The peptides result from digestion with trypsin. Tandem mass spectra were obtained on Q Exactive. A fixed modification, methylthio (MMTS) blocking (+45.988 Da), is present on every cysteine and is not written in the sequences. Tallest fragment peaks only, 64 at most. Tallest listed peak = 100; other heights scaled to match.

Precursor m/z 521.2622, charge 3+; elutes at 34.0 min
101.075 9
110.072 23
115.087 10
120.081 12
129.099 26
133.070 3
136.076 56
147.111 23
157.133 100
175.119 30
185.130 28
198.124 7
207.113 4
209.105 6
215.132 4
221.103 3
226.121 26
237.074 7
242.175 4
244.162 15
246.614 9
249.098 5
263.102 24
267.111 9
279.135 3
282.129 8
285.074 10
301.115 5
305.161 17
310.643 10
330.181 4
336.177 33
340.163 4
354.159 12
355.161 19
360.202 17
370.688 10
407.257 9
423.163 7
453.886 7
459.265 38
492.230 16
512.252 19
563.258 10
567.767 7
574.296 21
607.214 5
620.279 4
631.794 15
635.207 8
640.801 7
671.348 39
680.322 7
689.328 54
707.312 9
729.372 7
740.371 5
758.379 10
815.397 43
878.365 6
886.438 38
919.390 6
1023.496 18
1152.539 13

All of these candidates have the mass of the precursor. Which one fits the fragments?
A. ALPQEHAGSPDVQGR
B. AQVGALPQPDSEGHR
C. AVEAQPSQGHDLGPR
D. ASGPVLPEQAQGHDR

Select A (ALPQEHAGSPDVQGR).

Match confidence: 0.99
Fragment assignments: Imm-H (110.072), a2+ (157.133), y1+ (175.119), b2+ (185.130), int HA (209.105), int EH-H2O (249.098), int EH (267.111), y5-NH3++ (279.135), y6++ (336.177), int PQE (355.161), y3+ (360.202), y7-H2O++ (370.688), y4+ (459.265), y10++ (512.252), int PQEHA (563.258), y11-H2O++ (567.767), y5+ (574.296), int PQEHAG (620.279), y12-H2O++ (631.794), y12++ (640.801), y6+ (671.348), y13-H2O++ (680.322), y13++ (689.328), b7-H2O+ (729.372), y7-H2O+ (740.371), y7+ (758.379), y8+ (815.397), y9+ (886.438), y10+ (1023.496), y11+ (1152.539)